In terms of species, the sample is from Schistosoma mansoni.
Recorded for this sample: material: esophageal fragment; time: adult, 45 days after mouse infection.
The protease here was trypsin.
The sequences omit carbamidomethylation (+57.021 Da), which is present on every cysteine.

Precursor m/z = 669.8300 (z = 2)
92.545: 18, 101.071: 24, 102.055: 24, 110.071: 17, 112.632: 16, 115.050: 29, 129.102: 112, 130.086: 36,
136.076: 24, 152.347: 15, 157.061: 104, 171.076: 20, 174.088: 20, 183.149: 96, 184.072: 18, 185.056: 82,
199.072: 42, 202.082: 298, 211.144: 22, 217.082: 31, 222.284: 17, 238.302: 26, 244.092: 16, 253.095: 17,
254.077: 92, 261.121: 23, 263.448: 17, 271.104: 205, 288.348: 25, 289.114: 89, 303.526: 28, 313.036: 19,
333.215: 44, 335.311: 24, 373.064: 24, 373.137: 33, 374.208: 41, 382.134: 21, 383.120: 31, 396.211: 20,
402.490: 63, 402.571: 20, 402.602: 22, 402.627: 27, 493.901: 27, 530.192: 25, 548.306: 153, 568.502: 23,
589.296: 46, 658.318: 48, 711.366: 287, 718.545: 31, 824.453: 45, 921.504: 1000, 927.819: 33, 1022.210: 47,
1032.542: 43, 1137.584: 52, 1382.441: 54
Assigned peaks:
mz,ion
333.215,y3 +SVK
548.306,y5 +SQ
711.366,y6 +Y
824.453,y7 +I
921.504,y8 +P
1137.584,y10 +SE
202.082,b2 +SN
289.114,b3 +S
129.102,y1-H2O
130.086,y1-NH3
1032.542,y9-H2O
184.072,b2-H2O
185.056,b2-NH3
271.104,b3-H2O
174.088,a2
261.121,a3
183.149,internal PI-CO
199.072,internal SE-H2O
211.144,internal PI
217.082,internal SE
374.208,internal PIY
589.296,internal PIYSQ
101.071,Q immonium
102.055,E immonium
136.076,Y immonium
Assignment: SNSEPIYSQSVK (99%)
Elemental formula: C57H91N15O22; Precursor mass error: -0.6 ppm; Order taken from the database: S1-N2, S8-Q9, S10-K12